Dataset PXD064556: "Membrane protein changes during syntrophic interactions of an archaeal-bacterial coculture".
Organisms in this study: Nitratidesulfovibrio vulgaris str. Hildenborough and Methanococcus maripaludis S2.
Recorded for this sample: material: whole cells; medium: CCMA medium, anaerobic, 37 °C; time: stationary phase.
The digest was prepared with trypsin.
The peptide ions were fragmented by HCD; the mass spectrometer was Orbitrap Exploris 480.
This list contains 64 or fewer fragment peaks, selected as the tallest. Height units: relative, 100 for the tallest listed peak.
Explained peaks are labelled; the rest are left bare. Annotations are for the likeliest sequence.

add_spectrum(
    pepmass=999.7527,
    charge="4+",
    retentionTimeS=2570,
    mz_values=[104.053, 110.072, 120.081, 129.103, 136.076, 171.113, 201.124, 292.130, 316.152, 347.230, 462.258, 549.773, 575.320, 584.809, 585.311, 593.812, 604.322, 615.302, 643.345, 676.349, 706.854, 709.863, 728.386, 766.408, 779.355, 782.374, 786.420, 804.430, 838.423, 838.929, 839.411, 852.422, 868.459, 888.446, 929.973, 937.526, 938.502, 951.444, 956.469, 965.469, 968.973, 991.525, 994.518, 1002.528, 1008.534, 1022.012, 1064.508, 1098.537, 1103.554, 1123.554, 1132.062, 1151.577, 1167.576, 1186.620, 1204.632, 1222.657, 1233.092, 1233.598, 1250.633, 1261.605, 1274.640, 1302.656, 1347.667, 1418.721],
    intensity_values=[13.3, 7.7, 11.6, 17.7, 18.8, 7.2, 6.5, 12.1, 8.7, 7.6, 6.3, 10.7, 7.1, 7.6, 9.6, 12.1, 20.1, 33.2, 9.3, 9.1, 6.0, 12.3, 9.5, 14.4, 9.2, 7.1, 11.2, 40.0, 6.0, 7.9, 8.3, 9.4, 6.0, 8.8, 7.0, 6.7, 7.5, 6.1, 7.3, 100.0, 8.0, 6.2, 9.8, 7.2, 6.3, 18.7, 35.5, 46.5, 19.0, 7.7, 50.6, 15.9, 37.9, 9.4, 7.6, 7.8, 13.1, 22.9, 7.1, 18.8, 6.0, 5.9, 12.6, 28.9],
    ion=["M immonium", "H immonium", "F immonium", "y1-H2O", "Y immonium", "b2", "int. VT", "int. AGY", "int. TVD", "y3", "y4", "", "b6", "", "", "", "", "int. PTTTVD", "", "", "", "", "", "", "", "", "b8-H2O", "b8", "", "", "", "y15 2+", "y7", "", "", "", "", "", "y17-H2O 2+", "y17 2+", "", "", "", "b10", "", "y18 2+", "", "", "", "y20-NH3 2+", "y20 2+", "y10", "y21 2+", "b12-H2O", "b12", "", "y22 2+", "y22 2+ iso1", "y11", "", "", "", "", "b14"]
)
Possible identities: {"IGVTGFTQPTTTVDLMAGYIPEGQHMVGPEKMFDLSK": "99%"}
Backbone bonds with an ion: 17 of 36
Protein: Lipoprotein, putative (DVU_1039, Q72D90)
Protein positions: 37-73
Taxon: Nitratidesulfovibrio vulgaris
Order not fixed by the main ion series: I1-G2, V3-F6, T7-Q8, P9-T10, V13-D14, G18-Y19, P21-E22, G23-M26, G28-E30, K31-F33, L35-K37